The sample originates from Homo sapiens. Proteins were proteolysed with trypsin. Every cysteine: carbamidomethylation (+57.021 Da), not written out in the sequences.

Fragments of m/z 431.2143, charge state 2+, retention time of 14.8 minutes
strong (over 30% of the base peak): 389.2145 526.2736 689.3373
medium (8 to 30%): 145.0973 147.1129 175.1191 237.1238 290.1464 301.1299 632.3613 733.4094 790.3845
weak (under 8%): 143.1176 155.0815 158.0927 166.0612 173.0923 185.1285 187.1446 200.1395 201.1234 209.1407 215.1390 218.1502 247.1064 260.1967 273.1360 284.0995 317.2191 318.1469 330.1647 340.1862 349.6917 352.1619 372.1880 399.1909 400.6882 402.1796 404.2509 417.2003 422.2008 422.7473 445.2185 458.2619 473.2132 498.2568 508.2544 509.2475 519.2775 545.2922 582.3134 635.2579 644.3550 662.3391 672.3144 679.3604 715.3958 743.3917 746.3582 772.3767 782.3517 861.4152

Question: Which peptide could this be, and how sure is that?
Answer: ATYHVDR (99%)

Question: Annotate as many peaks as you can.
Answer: a2 (145.10), b2-H2O (155.08), y1-NH3 (158.09), b2 (173.09), y1 (175.12), int(YH-CO) (273.14), y2 (290.15), int(YH) (301.13), b3-H2O (318.15), int(HVD) (352.16), y3-NH3 (372.19), y3 (389.21), int(TYH) (402.18), a4 (445.22), b4 (473.21), y4-NH3 (509.25), y4 (526.27), y5-NH3 (672.31), y5 (689.34), y6-H2O (772.38), y6 (790.38)

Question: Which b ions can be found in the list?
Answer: b2 and b4.

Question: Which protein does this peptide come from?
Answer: Serpin B3 (SERPINB3, P29508), residues 71 to 77 (shared; other genes: 1).